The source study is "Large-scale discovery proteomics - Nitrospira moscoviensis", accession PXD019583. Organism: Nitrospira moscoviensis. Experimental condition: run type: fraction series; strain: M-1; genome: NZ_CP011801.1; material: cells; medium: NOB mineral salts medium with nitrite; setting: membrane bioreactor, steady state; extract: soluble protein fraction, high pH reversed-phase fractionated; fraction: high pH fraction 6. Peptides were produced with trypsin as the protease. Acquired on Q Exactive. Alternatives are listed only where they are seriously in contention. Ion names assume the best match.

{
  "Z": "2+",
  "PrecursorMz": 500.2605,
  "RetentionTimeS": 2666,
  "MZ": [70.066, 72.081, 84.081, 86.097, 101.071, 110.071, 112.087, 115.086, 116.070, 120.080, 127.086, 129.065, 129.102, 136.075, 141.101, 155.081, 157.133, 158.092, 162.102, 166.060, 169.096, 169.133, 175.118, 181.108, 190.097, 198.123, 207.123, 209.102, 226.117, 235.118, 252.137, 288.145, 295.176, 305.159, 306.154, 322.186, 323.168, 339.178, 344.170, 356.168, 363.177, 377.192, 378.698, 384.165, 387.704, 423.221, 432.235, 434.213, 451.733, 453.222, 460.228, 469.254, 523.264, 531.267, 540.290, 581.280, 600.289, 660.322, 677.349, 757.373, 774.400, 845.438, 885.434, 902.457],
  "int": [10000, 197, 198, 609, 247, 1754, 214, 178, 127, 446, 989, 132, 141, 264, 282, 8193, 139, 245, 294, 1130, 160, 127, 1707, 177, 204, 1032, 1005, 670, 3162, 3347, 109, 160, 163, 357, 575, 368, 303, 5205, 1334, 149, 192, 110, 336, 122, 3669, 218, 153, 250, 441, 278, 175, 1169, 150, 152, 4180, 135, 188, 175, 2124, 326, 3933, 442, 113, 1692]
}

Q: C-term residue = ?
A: Arginine, symbol R.

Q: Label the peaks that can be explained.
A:
  175.118 y1 +R
  322.186 y2 +F
  469.254 y3 +F
  540.290 y4 +A
  677.349 y5 +H
  339.178 y5 2+
  774.400 y6 +P
  387.704 y6 2+
  845.438 y7 +A
  423.221 y7 2+
  902.457 y8 +G
  451.733 y8 2+
  155.081 b2 +PG
  226.117 b3 +A
  323.168 b4 +P
  460.228 b5 +H
  531.267 b6 +A
  158.092 y1-NH3
  523.264 y4-NH3
  757.373 y6-NH3
  885.434 y8-NH3
  305.159 b4-H2O
  660.322 b7-H2O
  127.086 a2
  198.123 a3
  295.176 a4
  432.235 a5
  101.071 int. GA-CO
  129.065 int. GA
  141.101 int. AP-CO
  169.096 int. AP
  181.108 int. HA-CO
  207.123 int. PH-CO
  209.102 int. HA
  235.118 int. PH
  306.154 int. APH
  356.168 int. HAF
  363.177 int. GAPH
  377.192 int. APHA
  453.222 int. PHAF
  600.289 int. PHAFF
  70.066 immonium P
  110.071 immonium H
  112.087 immonium R-NH3
  120.080 immonium F

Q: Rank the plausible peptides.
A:
1) PGAPHAFFR [99%]

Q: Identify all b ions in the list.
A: b2, b3, b4, b5 and b6.

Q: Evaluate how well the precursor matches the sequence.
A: The mass error is -2.2 ppm, as the calculated m/z is 500.2616.

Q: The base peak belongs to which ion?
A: For m/z 70.066, the assignment is immonium P: the immonium ion of proline.